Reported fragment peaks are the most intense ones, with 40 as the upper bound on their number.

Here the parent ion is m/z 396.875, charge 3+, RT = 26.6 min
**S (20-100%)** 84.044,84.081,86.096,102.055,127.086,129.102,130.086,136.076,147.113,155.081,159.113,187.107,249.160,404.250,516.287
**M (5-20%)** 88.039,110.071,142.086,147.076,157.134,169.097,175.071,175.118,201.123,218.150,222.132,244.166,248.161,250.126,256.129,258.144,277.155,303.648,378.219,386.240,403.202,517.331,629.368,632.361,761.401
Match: GPSSVEDIK(+58.01)AK
Posterior probability: 0.75
Precursor neutral mass: 1187.603 Da
Peak labels: 86.096 -> imm(L/I), 127.086 -> a2, 147.113 -> y1, 187.107 -> SV internal, 84.081 -> imm(K-NH3), 159.113 -> SV-CO internal, 102.055 -> imm(E), 129.102 -> y1-H2O, 404.250 -> y3, 155.081 -> b2, 84.044 -> imm(E-H2O), 130.086 -> y1-NH3, 632.361 -> y5, 218.150 -> y2, 761.401 -> y6, 201.123 -> y2-NH3, 517.331 -> y4, 147.076 -> SS-CO internal, 175.071 -> SS internal, 258.144 -> K(+58.01)A internal, 386.240 -> y3-H2O, 88.039 -> imm(D), 169.097 -> SV-H2O internal

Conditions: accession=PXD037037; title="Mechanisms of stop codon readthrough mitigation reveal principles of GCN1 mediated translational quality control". The study covers Caenorhabditis elegans and Homo sapiens. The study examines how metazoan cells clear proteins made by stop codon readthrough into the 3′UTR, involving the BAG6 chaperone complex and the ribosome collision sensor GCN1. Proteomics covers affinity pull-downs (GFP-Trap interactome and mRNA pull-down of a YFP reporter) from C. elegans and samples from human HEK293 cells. Proteolysis was carried out with trypsin. The instrument was Q Exactive HF, and the fragmentation method was HCD.